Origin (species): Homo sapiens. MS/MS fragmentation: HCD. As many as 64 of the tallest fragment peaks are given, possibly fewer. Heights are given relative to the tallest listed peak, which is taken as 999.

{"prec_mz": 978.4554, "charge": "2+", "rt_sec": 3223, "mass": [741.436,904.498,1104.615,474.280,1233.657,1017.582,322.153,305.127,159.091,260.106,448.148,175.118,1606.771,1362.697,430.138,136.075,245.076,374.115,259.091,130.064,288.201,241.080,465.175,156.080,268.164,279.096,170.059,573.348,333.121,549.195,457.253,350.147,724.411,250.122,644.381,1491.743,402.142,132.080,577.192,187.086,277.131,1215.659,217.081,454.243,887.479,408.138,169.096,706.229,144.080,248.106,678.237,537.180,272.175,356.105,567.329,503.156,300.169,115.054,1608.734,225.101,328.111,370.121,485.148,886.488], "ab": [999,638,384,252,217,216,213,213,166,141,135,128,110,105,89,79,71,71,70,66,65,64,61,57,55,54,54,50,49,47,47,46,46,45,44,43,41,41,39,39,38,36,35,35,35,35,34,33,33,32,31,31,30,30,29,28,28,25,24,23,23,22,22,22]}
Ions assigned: 136.08 (imm Y), 159.09 (imm W), 169.10 (int PA), 175.12 (y1), 217.08 (int ES), 241.08 (int EE-H2O), 245.08 (int DE), 259.09 (int EE), 268.16 (int PAV), 272.18 (int WL-CO), 279.10 (int YD), 288.20 (y2), 300.17 (int WL), 322.15 (a2), 350.15 (b2), 356.11 (int DEE-H2O), 374.12 (int DEE), 408.14 (int YDE), 454.24 (int PAVW), 457.25 (y3-NH3), 465.18 (b3), 474.28 (y3), 503.16 (int DEEE), 537.18 (int YDEE), 567.33 (int PAVWL), 573.35 (y4), 644.38 (y5), 724.41 (y6-NH3), 741.44 (y6), 887.48 (y7-NH3), 904.50 (y7), 1017.58 (y8), 1104.62 (y9), 1233.66 (y10), 1362.70 (y11), 1491.74 (y12), 1606.77 (y13)
Best hit: WYDEEESLYPAVWLR
Conf.: 99%
Alternative assignments: n/a
PTMs: none | Chemical formula: C93H126N20O27 | Calculated mass: 1954.9101 Da | Mass error: -7.1 ppm | Share of listed intensity explained: 77% | Cleavages seen: 13 of 14 | Protein match: Gamma-butyrobetaine dioxygenase (BBOX1, O75936) | Protein positions: 21-35 | Protein's organism: Homo sapiens | Residues the ladder does not order: W1-Y2